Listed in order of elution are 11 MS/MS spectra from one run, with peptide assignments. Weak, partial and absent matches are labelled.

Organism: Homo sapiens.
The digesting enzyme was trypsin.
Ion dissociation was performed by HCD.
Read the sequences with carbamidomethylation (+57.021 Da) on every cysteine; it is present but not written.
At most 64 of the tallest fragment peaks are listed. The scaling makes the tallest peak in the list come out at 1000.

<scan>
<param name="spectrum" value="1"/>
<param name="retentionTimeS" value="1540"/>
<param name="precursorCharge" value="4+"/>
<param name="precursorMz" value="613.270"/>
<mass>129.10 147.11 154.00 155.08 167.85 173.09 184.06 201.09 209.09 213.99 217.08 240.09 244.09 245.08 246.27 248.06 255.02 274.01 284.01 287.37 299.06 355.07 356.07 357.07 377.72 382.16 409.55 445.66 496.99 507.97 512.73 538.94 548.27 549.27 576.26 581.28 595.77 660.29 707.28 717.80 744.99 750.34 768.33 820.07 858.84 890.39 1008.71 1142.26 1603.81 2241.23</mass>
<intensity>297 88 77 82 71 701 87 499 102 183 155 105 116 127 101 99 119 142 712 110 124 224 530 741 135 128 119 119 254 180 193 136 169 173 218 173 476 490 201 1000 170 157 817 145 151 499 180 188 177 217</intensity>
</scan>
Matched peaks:
mz,ion
717.80,y13 2+
768.33,y14 2+
173.09,a2
890.39,y8
201.09,b2
660.29,y12 2+
595.77,y11 2+
129.10,y1-H2O
576.26,y5
750.34,y20 3+
217.08,int TD
245.08,int DE
244.09,int EN
147.11,y1
Best match: AENKVENETDEGDKAQDGENEK via the M+1 peak
Match confidence: high, 90%

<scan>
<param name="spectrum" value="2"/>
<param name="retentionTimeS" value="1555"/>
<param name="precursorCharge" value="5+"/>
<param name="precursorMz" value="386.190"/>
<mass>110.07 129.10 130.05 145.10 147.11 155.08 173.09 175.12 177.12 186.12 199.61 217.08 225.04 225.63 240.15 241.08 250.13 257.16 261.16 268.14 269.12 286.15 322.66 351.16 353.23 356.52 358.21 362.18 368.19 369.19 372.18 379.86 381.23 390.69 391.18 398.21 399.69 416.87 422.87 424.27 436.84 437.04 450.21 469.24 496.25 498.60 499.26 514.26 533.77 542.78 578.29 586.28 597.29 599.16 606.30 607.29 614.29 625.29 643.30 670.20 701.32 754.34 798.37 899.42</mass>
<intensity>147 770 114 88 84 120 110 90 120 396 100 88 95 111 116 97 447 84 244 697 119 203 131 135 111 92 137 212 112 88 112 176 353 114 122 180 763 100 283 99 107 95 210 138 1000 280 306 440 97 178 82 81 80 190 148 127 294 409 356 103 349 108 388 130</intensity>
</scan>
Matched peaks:
mz,ion
496.25,b4-H2O
129.10,y1-H2O
399.69,y7 2+
268.14,b2-H2O
250.13,y4 2+
514.26,b4
625.29,b5-H2O
186.12,int GK
798.37,y7
643.30,b5
381.23,b3-H2O
701.32,y6
499.26,y4
614.29,y5
261.16,y2
362.18,y10 3+
450.21,y8 2+
286.15,b2
398.21,y3
542.78,y10 2+
110.07,H immonium
358.21,int AGKT
351.16,y6 2+
899.42,y8
391.18,y7-NH3 2+
269.12,b2-NH3
390.69,y7-H2O 2+
754.34,b6-H2O
199.61,y3 2+
533.77,y10-H2O 2+
217.08,int DT
147.11,y1
257.16,int AGK
578.29,y11 2+
Best match: ERLDEEAGKTPSDTHNK
Match confidence: very high, 99%

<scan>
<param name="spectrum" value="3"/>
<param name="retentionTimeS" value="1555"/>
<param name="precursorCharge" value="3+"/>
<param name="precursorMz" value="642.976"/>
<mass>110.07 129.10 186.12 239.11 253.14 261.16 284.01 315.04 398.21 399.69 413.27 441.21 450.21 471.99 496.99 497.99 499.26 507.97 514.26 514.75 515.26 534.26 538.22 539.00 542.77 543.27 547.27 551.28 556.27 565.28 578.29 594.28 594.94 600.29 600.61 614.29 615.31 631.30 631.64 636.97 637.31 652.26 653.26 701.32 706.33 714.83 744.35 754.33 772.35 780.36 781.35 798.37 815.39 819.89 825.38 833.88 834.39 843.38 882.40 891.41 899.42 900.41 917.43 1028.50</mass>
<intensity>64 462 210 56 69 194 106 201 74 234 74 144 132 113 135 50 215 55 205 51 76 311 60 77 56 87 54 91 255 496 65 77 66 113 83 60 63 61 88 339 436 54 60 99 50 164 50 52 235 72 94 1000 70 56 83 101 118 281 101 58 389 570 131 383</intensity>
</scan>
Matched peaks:
mz,ion
798.37,y7
900.41,b8
565.28,b10 2+
129.10,y1-H2O
637.31,prec-NH3 3+
899.42,y8
1028.50,b9
636.97,prec-H2O 3+
534.26,y10-NH3 2+
843.38,b7
556.27,b10-H2O 2+
772.35,b6
399.69,y7 2+
499.26,y4
186.12,int GK
514.26,b4
261.16,y2
714.83,b13 2+
441.21,y8-H2O 2+
450.21,y8 2+
834.39,b15 2+ isotope
833.88,b15 2+
882.40,b8-H2O
701.32,y6
781.35,y7-NH3
825.38,b7-H2O
398.21,y3
780.36,y7-H2O
815.39,a7
578.29,y11 2+
110.07,H immonium
614.29,y5
538.22,int PSDTH
542.77,y10 2+
239.11,int TH
652.26,int PSDTHN
754.33,b6-H2O
514.75,b9 2+
Best match: ERLDEEAGKTPSDTHNK
Match confidence: very high, 99%

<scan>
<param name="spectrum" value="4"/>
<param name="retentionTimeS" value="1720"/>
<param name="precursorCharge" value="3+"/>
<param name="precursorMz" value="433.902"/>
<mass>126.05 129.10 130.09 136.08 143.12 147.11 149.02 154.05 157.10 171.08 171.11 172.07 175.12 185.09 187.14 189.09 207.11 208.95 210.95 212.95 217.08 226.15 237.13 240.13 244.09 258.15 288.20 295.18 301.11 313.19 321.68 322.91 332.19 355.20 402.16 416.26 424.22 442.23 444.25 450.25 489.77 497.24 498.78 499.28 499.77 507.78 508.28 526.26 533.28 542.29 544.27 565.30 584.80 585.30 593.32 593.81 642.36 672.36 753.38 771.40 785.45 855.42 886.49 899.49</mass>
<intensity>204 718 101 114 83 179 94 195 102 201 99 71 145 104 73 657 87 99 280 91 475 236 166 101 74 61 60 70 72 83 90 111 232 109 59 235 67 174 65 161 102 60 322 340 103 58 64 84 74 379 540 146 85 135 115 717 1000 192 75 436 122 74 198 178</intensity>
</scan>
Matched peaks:
mz,ion
129.10,y1-H2O
593.81,y11 2+
544.27,y5
499.28,y9-H2O 2+ isotope
498.78,y9-H2O 2+
332.19,y3
886.49,y8
672.36,y6
147.11,y1
565.30,y10 2+
585.30,y11-NH3 2+
785.45,y7
130.09,y1-NH3
171.11,b2
584.80,y11-H2O 2+
526.26,y5-H2O
143.12,a2
301.11,int GN(+0.98)Q
258.15,a3
497.24,b5-H2O
402.16,int GN(+0.98)QT
507.78,y9 2+
Best match: LGN(+0.98)QTLKPDGQK
Match confidence: moderate, 75%
Runners-up: LGNQ(+0.98)TLKPDGQK, very low, 20%

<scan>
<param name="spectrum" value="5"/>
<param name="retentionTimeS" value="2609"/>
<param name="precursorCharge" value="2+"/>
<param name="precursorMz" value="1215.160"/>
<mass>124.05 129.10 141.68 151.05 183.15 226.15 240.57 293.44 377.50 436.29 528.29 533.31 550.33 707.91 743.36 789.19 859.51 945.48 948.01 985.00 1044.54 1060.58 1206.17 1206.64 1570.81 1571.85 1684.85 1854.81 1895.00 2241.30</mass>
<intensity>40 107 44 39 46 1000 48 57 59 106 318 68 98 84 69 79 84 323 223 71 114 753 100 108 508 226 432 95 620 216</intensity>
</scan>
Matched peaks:
mz,ion
226.15,int PK
1060.58,y19 2+
1895.00,y17
1570.81,y14
1684.85,y15
945.48,y8
528.29,y4
948.01,y17 2+
1044.54,y9
1206.64,prec-NH3 2+
436.29,int PKPI
1206.17,prec-H2O 2+
550.33,int PKPIN
859.51,b8
Best match: (-17.03)-QVVPKPINPTSQIVTTSQPQQR
Match confidence: high, 90%

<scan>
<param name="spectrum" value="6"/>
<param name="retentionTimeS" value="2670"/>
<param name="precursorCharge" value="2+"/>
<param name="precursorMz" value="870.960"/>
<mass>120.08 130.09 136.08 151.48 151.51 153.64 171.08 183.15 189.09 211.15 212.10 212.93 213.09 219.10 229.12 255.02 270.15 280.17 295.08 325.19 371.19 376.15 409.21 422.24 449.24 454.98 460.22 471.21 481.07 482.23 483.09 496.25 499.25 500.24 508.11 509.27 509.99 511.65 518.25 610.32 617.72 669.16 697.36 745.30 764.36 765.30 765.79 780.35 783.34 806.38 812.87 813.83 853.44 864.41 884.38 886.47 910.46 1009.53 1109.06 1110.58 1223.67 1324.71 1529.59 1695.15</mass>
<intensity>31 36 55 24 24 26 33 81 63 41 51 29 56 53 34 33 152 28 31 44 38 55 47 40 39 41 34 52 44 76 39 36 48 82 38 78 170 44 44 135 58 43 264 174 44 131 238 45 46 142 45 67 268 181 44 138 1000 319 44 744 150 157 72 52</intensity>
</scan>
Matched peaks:
mz,ion
910.46,y9
1110.58,y11
1009.53,y10
853.44,y8
697.36,y6
1324.71,y13
270.15,b3-H2O
1223.67,y12
610.32,y5
500.24,b5-NH3
509.27,y4
189.09,b2
499.25,b5-H2O
422.24,y3
130.09,y1-NH3
171.08,b2-H2O
120.08,F immonium
Best match: STVQTITVGGVSTSQFK via the M+1 peak
Match confidence: high, 90%

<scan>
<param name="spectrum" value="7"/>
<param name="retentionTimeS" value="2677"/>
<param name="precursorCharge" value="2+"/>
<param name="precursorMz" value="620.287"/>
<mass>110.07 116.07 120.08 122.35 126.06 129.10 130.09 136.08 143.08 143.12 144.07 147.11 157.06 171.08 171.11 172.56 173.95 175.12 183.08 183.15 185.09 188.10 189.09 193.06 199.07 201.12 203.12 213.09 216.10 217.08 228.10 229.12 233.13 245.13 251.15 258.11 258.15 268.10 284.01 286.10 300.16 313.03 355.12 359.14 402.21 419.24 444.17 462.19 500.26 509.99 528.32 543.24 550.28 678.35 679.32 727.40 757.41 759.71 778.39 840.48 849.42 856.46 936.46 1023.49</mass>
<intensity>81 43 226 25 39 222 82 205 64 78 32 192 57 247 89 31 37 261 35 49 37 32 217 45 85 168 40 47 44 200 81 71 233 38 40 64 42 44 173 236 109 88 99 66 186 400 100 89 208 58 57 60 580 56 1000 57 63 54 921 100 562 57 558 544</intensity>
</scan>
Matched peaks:
mz,ion
679.32,y5
778.39,y6
550.28,y4
849.42,y7
936.46,y8
1023.49,y9
419.24,y3
175.12,y1
286.10,b3-H2O
120.08,F immonium
189.09,a2
217.08,b2
402.21,y3-NH3
201.12,int VE-CO
300.16,int AVE
444.17,b5-H2O
171.11,int AV
462.19,b5
199.07,b2-H2O
143.12,int AV-CO
229.12,int VE
543.24,b6-H2O
245.13,int PF
Best match: N(+0.98)TSSAVEMPFR
Match confidence: very high, 99%

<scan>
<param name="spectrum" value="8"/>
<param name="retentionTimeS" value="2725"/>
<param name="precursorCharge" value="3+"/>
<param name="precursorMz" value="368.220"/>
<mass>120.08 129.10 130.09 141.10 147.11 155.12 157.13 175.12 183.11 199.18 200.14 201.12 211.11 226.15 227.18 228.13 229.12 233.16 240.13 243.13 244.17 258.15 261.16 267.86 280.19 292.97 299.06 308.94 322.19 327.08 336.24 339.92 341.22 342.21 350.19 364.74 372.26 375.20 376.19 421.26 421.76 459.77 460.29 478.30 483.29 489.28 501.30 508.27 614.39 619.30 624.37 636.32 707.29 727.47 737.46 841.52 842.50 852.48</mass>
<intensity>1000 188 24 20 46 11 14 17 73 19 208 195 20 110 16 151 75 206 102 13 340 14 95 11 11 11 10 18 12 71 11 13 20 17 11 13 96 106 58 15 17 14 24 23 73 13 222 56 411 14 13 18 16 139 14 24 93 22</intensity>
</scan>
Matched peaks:
mz,ion
120.08,F immonium
614.39,y5
244.17,y2
501.30,y4
233.16,a2
201.12,int LN(+0.98)-CO
129.10,y1-H2O
727.47,y6
226.15,y2-H2O
240.13,int EK-H2O
372.26,y3
261.16,b2
842.50,y7
229.12,int LN(+0.98)
483.29,y4-H2O
376.19,b3
147.11,y1
130.09,y1-NH3
478.30,y8 2+
199.18,int IL-CO
421.76,y7 2+
342.21,int LN(+0.98)I
227.18,int IL
258.15,int EK
243.13,int LE
489.28,b4
Best match: FLN(+0.98)ILEKPK
Match confidence: very high, 99%

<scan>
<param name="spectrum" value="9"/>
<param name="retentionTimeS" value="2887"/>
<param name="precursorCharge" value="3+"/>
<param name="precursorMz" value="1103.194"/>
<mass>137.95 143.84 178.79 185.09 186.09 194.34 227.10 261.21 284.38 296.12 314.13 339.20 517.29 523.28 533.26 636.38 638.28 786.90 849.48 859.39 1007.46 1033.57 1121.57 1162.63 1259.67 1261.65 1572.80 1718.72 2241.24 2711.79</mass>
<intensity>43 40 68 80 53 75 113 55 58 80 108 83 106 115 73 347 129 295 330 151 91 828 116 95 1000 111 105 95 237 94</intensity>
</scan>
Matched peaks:
mz,ion
1259.67,y11
1033.57,y9
636.38,b6
849.48,y7
786.90,y14 2+
1121.57,b10
227.10,int PE
1261.65,b12-H2O
314.13,int TPD
517.29,y9 2+
1572.80,y14
1162.63,y10
339.20,int PLQ
185.09,int PS
Best match: IPSPLQPEMQGTPDDEPSEPEPSPSTLIYR
Match confidence: low, 60%
Runners-up: other, low, 40%

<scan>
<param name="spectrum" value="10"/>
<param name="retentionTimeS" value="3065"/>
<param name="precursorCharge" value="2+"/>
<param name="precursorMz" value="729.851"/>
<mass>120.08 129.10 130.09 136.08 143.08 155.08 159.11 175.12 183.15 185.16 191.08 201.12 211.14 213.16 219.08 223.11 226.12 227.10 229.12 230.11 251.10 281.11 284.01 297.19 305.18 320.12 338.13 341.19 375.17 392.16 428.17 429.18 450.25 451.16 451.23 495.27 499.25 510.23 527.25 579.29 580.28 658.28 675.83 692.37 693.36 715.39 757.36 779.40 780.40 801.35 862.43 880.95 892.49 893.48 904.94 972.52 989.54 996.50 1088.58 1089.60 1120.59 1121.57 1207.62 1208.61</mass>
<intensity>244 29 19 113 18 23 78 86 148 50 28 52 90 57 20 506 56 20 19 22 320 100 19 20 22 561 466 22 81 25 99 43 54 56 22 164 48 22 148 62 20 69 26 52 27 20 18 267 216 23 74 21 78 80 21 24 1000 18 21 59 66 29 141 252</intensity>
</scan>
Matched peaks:
mz,ion
989.54,y8
320.12,b3-H2O
223.11,a2
338.13,b3
251.10,b2
779.40,y6
120.08,F immonium
495.27,y8 2+
183.15,int PI-CO
1207.62,y10
136.08,Y immonium
211.14,int PI
175.12,y1
892.49,y7
1120.59,y9
579.29,y4
451.16,b4-H2O
450.25,y3
201.12,int IS
692.37,y5
191.08,int SM-CO
972.52,y8-NH3
219.08,int SM
Best match: SYSMPISIEFQR via the M+1 peak
Match confidence: high, 90%

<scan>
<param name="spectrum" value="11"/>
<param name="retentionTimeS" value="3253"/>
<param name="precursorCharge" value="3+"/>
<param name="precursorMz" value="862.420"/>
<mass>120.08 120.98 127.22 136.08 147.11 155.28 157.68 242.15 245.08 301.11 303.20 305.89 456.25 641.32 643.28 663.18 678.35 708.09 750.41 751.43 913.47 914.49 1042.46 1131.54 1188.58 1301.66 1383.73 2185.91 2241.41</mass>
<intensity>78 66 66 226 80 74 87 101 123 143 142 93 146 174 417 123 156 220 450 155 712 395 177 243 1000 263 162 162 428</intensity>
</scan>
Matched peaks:
mz,ion
1188.58,y11
913.47,y8
750.41,y7
643.28,b6
1301.66,y12
1131.54,y10
136.08,Y immonium
1042.46,b10
301.11,int DGQ
303.20,y3
242.15,int QL
147.11,y1
Best match: AAEQGWVDGQLQLGSMYYNGIGVK via the M+1 peak
Match confidence: high, 90%